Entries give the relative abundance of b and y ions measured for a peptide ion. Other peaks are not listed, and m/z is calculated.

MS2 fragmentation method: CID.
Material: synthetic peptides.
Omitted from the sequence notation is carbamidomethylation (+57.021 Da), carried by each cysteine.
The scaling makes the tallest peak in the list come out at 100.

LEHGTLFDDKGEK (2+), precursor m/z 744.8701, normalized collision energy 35
333.177	8	y3
380.193	7	b3
437.214	2	b4
461.272	16	y4
476.243	2	y8^2
538.262	5	b5
555.277	3	y10^2
576.299	12	y5
623.807	100	y11^2
651.346	13	b6
671.817	11	b12^2
688.328	5	y12^2
691.326	6	y6
798.414	6	b7
838.394	16	y7
913.441	10	b8
951.478	11	y8
1028.468	19	b9
1052.526	11	y9
1109.547	26	y10
1156.563	5	b10
1246.606	3	y11
1342.627	4	b12

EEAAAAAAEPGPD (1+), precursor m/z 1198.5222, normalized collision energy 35
385.172	8	y4
472.204	1	b5
514.214	3	y5
543.241	3	b6
585.251	2	y6
614.278	7	b7
656.289	3	y7
685.315	11	b8
727.326	2	y8
798.363	2	y9
814.358	100	b9
911.411	3	b10
940.437	1	y11
968.432	8	b11
1065.485	1	b12

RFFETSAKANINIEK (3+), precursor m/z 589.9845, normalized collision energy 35
226.126	1	b3^2
276.155	10	y2
304.177	2	b2
341.171	2	b5^2
365.708	1	y6^2
384.687	2	b6^2
389.239	8	y3
401.227	2	y7^2
420.206	1	b7^2
451.245	9	b3
465.274	28	y8^2
484.253	2	b8^2
500.793	8	y9^2
503.282	17	y4
519.772	23	b9^2
544.309	8	y10^2
576.793	11	b10^2
580.288	48	b4
594.833	10	y11^2
616.366	17	y5
633.336	11	b11^2
659.354	6	y12^2
681.336	34	b5
690.357	38	b12^2
730.409	51	y6
732.888	17	y13^2
746.899	20	b13^2
768.367	27	b6
801.446	100	y7
806.422	9	y14^2
811.420	55	b14^2
839.405	90	b7
929.541	18	y8
967.500	13	b8
1000.579	5	y9
1038.537	4	b9
1087.611	2	y10
1152.580	2	b10
1265.664	2	b11

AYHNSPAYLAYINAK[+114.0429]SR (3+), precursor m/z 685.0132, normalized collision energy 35
235.108	3	b2
262.151	16	y2
288.167	2	y4^2
345.188	3	y5^2
371.169	6	b7^2
372.167	7	b3
401.730	10	y6^2
452.701	10	b8^2
483.262	21	y7^2
486.210	12	b4
504.289	55	y3
509.243	42	b9^2
518.780	17	y8^2
544.762	94	b10^2
573.242	10	b5
575.326	73	y4
626.293	55	b11^2
656.854	10	y10^2
670.294	9	b6
689.369	29	y5
692.373	1	y11^2
739.857	8	b13^2
741.331	25	b7
775.375	24	b14^2
784.415	9	y13^2
802.453	100	y6
841.436	23	y14^2
896.444	48	b15^2
904.395	39	b8
909.966	11	y15^2
939.960	9	b16^2
965.516	74	y7
1017.479	26	b9
1036.553	23	y8
1088.516	53	b10
1149.637	3	y9
1251.579	21	b11
1364.663	4	b12